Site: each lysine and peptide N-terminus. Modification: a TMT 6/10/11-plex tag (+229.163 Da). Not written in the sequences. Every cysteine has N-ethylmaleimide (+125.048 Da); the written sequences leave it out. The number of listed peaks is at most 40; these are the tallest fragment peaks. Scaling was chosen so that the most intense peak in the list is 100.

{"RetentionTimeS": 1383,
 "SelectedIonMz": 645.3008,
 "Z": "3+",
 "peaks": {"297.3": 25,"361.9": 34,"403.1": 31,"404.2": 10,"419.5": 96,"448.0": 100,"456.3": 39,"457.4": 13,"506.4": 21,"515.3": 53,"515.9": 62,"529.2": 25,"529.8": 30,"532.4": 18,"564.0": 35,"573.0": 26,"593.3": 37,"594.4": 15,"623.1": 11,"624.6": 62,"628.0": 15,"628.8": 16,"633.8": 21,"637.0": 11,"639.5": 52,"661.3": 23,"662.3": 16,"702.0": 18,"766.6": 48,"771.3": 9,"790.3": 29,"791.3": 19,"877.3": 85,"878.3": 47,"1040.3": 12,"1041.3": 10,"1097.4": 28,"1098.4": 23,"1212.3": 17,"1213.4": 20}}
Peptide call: IIHEDGYSEEECR 0.99
Modified residues: only the fixed ones; Chemical formula: C79[13C]4H125N20[15N]O30S; Theoretical neutral mass: 1932.8726 Da; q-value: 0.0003; Protein: Guanine nucleotide-binding protein G(i) subunit alpha-2 (Gnai2, P08752); Residues: 55-67; Species: Mus musculus; Observed mass: 1932.881 Da
Fragment ions: b3++ at 297.3; b4++ at 361.9; y2+ at 403.1; y2+ iso1 at 404.2; b5++ at 419.5; b6++ at 448.0; b2+ at 456.3; b2+ iso1 at 457.4; b7++ at 529.2; y3+ at 532.4; b8-H2O++ at 564.0; b8++ at 573.0; b3+ at 593.3; b3+ iso1 at 594.4; b9-H2O++ or b9-NH3++ at 628.8; p-H2O+++ at 639.5; y4+ at 661.3; b10++ at 702.0; b11++ at 766.6; y5+ at 790.3; y5+ iso1 at 791.3; y6+ at 877.3; y6+ iso1 at 878.3; y7+ at 1040.3; y7+ iso1 at 1041.3; y8+ at 1097.4; y8+ iso1 at 1098.4; y9+ at 1212.3

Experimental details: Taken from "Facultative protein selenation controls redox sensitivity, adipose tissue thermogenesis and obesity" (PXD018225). The sample was prepared from Mus musculus. Digestion enzyme: trypsin. Instrument and fragmentation method: LTQ Orbitrap Velos, CID. Expect fragment mass errors of up to 0.5 m/z.